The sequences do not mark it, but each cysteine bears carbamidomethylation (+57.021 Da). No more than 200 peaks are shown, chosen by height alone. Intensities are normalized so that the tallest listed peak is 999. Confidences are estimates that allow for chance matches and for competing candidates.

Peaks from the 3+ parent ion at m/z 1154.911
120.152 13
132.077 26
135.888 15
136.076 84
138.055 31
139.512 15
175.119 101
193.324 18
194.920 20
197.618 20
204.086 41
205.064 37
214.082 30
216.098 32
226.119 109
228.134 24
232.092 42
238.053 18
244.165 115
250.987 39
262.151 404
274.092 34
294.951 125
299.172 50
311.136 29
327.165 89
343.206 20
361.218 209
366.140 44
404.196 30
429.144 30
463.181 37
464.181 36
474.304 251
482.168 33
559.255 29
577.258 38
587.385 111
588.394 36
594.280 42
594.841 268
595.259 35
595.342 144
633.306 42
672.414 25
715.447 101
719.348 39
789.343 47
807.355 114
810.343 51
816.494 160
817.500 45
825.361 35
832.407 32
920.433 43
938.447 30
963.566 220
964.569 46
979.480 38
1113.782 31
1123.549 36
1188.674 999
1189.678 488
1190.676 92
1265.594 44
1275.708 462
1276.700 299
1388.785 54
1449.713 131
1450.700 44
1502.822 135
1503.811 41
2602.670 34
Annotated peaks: 136.076 imm Y, 175.119 y1, 205.064 int M[Oxidation]G, 214.082 b3-H2O, 216.098 int SQ, 226.119 int PQ, 228.134 int NL, 232.092 b3, 262.151 y2, 327.165 b4-H2O, 343.206 y3-H2O, 361.218 y3, 474.304 y4, 482.168 int M[Oxidation]GYN, 577.258 b6-H2O, 587.385 y5, 594.841 y10++, 595.342 y10++ 13C, 715.447 y6, 807.355 b8-H2O, 816.494 y7, 817.500 y7 13C, 825.361 b8, 920.433 b9-H2O, 938.447 b9, 963.566 y8, 964.569 y8 13C, 1188.674 y10, 1189.678 y10 13C, 1190.676 y10 13C2, 1265.594 b12, 1275.708 y11, 1276.700 y11 13C, 1388.785 y12, 1502.822 y13
Call: SGSISYTELQQALSQM[Oxidation]GYNLSPQFTQLLVSR
Estimated confidence: confident
Modified residues: oxidation on M16
Theoretical neutral mass: 3461.7137 Da
Bond coverage: 16 of 30
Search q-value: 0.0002
Taxon: Homo sapiens
Precursor neutral mass: 3461.711 Da
Order taken from the database: S1-S3, I4-E8, Q10-A12, L13-Y18, P22-Q23

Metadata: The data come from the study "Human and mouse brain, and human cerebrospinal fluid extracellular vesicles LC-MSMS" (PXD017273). The study covers Homo sapiens and Mus musculus. Sample details: material: cerebrospinal fluid extracellular vesicles; extract: phosphatidylserine affinity capture (MagCapture), in-gel digestion. Proteins were subjected to digestion with trypsin. Fragmentation: HCD; instrument: Q Exactive HF.